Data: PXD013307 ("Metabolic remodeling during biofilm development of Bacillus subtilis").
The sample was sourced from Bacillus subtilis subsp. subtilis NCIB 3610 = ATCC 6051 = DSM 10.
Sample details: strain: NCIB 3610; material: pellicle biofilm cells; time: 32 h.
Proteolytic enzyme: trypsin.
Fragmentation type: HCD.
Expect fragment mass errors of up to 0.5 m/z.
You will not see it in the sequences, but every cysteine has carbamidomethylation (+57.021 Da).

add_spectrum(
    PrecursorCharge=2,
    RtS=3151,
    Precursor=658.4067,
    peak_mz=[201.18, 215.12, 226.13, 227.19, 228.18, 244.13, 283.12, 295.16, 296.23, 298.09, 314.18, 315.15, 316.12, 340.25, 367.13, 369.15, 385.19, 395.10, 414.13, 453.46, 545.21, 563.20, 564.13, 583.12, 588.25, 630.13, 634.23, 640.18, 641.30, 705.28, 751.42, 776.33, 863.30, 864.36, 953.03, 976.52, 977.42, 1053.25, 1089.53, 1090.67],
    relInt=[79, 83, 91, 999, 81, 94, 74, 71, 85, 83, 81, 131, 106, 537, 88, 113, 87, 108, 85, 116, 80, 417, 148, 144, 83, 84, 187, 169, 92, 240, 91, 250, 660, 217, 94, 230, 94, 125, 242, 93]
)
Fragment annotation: 395.10 y3 +FTK | 563.20 y5 +PA | 634.23 y6 +A | 705.28 y7 +A | 776.33 y8 +A | 863.30 y9 +S | 976.52 y10 +L | 1089.53 y11 +L | 227.19 b2 +LI | 340.25 b3 +L | 545.21 y5-H2O or y11++ | 564.13 y5 13C | 864.36 y9 13C | 977.42 y10 13C | 1090.67 y11 13C
Best match: LILLSAAAPAFTK (0.99)
PTMs: none | Theoretical neutral mass: 1314.7911 Da | Precursor mass error: +5.9 ppm | Share of listed intensity explained: 65% | Backbone bonds with an ion: 8 of 12 | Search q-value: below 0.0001 | Protein's organism: Bacillus subtilis | Precursor neutral mass: 1314.799 Da | Order taken from the database: P9-A10, F11-K13